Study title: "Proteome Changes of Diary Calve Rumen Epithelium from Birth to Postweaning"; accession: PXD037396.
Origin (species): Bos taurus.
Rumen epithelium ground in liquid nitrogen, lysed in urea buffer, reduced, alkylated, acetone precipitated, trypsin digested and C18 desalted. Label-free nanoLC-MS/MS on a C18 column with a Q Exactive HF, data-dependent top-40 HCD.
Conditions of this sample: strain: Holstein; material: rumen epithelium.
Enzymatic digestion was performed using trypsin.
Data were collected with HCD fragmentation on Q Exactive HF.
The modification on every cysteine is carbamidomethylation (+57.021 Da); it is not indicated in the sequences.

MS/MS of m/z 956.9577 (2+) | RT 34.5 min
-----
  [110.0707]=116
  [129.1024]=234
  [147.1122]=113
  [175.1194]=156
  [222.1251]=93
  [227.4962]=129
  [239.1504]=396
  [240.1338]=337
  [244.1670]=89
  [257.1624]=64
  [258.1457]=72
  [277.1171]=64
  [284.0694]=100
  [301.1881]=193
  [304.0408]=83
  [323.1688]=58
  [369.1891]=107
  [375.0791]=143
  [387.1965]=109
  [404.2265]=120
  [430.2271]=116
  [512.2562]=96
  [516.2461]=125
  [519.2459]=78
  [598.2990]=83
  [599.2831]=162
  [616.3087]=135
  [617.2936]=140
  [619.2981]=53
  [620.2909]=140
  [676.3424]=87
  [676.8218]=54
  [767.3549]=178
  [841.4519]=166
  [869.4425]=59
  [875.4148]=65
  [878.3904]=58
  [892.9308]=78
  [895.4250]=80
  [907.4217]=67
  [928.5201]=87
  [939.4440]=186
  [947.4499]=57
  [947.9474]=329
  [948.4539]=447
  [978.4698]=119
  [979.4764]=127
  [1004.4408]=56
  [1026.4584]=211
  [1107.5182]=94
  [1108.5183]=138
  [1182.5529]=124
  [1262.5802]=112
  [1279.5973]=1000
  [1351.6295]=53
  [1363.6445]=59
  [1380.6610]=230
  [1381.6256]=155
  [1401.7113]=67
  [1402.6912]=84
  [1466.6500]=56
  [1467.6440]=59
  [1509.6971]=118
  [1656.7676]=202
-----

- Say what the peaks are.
  147.1122 (y(1) +K) | 519.2459 (y(4) +NEE) | 620.2909 (y(5) +T) | 767.3549 (y(6) +F) | 895.4250 (y(7) +Q) | 1026.4584 (y(8) +M) | 1182.5529 (y(10) +GV) | 1279.5973 (y(11) +P) | 1380.6610 (y(12) +T) | 1509.6971 (y(13) +E) | 1656.7676 (y(14) +F) | 892.9308 (y(15)^2 +K) | 257.1624 (b(2) +QK) | 404.2265 (b(3) +F) | 129.1024 (y(1)-18) | 258.1457 (y(2)-18) | 878.3904 (y(7)-17) | 1107.5182 (y(9)-18) | 1108.5183 (y(9)-17) | 1262.5802 (y(11)-17) | 1363.6445 (y(12)-17) | 239.1504 (b(2)-18) | 240.1338 (b(2)-17) | 387.1965 (b(3)-17) | 516.2461 (b(4)-17) | 616.3087 (b(5)-18) | 617.2936 (b(5)-17) | 869.4425 (b(8)-18) | 947.9474 (precursor-18^2) | 948.4539 (precursor-17^2) | 277.1171 (internal FE)

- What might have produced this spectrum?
  QKFETPGVMQFTNEEK
Confidence in the match: 99%

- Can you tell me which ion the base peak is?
  The signal at m/z 1279.5973 is annotated y(11): the last 11 residues (PGVMQFTNEEK), charge 1+.